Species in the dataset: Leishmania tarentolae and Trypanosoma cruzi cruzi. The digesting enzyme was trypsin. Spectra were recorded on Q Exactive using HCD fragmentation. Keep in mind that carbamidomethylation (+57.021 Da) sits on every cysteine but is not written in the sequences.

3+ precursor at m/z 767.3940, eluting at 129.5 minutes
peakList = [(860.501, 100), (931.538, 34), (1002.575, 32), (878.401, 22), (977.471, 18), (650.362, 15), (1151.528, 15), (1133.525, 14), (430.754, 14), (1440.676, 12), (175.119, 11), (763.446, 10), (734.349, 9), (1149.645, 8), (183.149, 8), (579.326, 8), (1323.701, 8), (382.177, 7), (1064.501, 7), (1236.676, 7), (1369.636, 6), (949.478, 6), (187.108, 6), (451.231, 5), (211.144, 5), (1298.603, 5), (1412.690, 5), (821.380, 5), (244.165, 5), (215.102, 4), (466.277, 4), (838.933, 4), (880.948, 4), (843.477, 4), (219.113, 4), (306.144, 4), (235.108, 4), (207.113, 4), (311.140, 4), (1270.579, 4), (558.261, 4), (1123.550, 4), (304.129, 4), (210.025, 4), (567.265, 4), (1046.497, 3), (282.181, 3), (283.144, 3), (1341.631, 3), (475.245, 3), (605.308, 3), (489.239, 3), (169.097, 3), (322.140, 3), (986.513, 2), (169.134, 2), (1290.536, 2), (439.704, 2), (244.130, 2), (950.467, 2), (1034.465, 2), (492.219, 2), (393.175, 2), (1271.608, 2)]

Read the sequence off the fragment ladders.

The neutral mass is 2299.160 Da for the 3+ precursor at m/z 767.3940.

y series read C-terminus first; origin at water plus a proton (19.018):
y1 175.119: +156.101 = R
y3 451.231: +276.112 = possibly E + F (order not shown)
y4 579.326: +128.095 = K
y5 650.362: +71.036 = A
y6 763.446: +113.084 = L/I
y7 860.501: +97.055 = P
y8 931.538: +71.037 = A
y9 1002.575: +71.037 = A
y10 1149.645: +147.070 = F
y11 1236.676: +87.031 = S
y12 1323.701: +87.025 = S
From the end of the y ladder to the whole peptide (MH+): 976.47 = residues left unassigned

b series, N-terminal end first, starting from the mass of a proton (1.007):
b(n) 492.219: +491.212 = residues left unassigned
b(n) 605.308: +113.089 = L/I
b(n) 734.349: +129.041 = E
b(n) 821.380: +87.031 = S
b(n) 878.401: +57.021 = G
b(n) 977.471: +99.070 = V
b(n) 1064.501: +87.030 = S
b(n) 1151.528: +87.027 = S
b(n) 1298.603: +147.075 = F
b(n) 1369.636: +71.033 = A
b(n) 1440.676: +71.040 = A

From these steps alone: (491.212 Da)LESGVSSFAAPLAK(276.112 Da)R. Mass does not tell L from I, so L stands for either.

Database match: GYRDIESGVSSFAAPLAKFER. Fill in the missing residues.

GYRD accounts for the 491.212 gap (calc. 491.213).
FE accounts for the 276.112 gap (calc. 276.111).
Its calculated mass is 2299.160 Da, and the precursor gives 2299.160.

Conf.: high
Assigned peaks: internal AP at 169.10 | y1+ at 175.12 | internal PL-CO at 183.15 | internal VS at 187.11 | internal SF-CO at 207.11 | internal PL at 211.14 | internal FA at 219.11 | internal SF at 235.11 | internal SGV at 244.13 | internal APL at 282.18 | internal SSF-H2O at 304.13 | internal SFA at 306.14 | internal SSF at 322.14 | internal SSFA at 393.18 | y7++ at 430.75 | b8++ at 439.70 | y3+ at 451.23 | y8++ at 466.28 | b9++ at 489.24 | b4+ at 492.22 | b11-H2O++ at 567.27 | y4+ at 579.33 | b5+ at 605.31 | y5+ at 650.36 | b6+ at 734.35 | y6+ at 763.45 | b7+ at 821.38 | y7-NH3+ at 843.48 | y7+ at 860.50 | b8+ at 878.40 | y8+ at 931.54 | a9+ at 949.48 | b9+ at 977.47 | y9+ at 1002.58 | b10-H2O+ at 1046.50 | b10+ at 1064.50 | b11-H2O+ at 1133.53 | y10+ at 1149.65 | b11+ at 1151.53 | y11+ at 1236.68 | b12+ at 1298.60 | y12+ at 1323.70 | b13+ at 1369.64 | a14+ at 1412.69 | b14+ at 1440.68